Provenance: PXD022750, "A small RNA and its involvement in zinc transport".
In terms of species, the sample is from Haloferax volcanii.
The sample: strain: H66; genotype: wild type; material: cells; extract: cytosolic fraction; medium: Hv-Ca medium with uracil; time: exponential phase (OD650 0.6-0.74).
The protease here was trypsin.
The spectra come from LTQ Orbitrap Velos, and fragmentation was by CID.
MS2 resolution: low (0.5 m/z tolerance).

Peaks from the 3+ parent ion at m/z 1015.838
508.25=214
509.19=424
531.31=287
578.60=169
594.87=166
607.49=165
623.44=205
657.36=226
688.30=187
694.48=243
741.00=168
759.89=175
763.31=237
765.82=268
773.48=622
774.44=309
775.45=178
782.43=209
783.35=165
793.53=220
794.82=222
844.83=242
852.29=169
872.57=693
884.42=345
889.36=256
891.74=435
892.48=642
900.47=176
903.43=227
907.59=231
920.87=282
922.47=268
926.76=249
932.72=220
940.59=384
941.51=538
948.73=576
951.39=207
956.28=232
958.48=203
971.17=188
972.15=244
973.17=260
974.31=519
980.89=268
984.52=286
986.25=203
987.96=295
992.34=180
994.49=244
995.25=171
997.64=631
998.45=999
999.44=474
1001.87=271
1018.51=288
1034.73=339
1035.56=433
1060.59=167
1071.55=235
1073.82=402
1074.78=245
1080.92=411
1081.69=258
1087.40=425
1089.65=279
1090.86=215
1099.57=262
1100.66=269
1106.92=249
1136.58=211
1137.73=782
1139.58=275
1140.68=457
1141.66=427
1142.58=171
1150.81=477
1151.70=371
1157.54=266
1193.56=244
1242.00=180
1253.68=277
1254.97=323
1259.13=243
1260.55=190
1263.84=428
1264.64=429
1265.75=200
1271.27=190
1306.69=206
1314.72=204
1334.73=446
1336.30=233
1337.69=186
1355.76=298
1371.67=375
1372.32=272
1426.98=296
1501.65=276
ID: TDVGGVEGALSIYYEN(deam)LLDYVIENIER (confidence 0.80)
Observed mass: 3044.492 Da
Ions assigned: 531.31 is y4; 773.48 is y6; 872.57 is y7; 1035.56 is y8; 1150.81 is y9; 1263.84 is y10; 974.31 is y15^2; 1259.13 is y21^2; 1099.57 is b12; 948.73 is b18^2; 1087.40 is b20^2; 1371.67 is b25^2; 774.44 is y6 iso1; 1151.70 is y9 iso1; 1264.64 is y10 iso1